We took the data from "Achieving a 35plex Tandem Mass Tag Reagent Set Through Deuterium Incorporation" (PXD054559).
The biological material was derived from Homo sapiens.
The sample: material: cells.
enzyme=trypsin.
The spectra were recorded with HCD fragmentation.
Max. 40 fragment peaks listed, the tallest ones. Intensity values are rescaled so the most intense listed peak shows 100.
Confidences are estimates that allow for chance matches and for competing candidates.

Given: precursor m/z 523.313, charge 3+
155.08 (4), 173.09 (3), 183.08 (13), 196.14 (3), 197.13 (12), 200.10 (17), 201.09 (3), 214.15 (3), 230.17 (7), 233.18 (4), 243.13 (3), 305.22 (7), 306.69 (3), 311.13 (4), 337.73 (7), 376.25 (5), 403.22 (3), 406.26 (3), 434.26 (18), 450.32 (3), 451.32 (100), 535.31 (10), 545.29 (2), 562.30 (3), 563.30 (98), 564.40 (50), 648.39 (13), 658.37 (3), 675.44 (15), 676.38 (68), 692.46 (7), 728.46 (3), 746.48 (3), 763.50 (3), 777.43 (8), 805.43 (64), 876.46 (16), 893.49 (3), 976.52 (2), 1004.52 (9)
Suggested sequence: [TMTpro]-EEIEAQIK[TMTpro] (85%); alternatively [TMTpro]-EELEAQLK[TMTpro] (10%)
Formula: C57[13C]14H120N12[15N]4O22; Calculated mass: 1566.9114 Da; Explained intensity: 89%; Bond coverage: 7 of 7; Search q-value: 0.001; Precursor neutral mass: 1566.917 Da; Order not shown by the fragments: none
Fragment ions (best match):
y1: 451.32
b2: 563.30
b3: 676.38
b4: 805.43
y2: 564.40
b1: 434.26
int. AQ: 200.10
b5: 876.46
y3-NH3: 675.44
a3: 648.39
int. EA-H2O: 183.08
a2: 535.31
b6: 1004.52
a4: 777.43
y3: 692.46
intact tag: 305.22
y4: 763.50
b3-H2O: 658.37
int. EA-CO: 173.09
int. EI: 243.13
int. EA: 201.09
y4-NH3: 746.48
a1: 406.26
b2-H2O: 545.29
a6: 976.52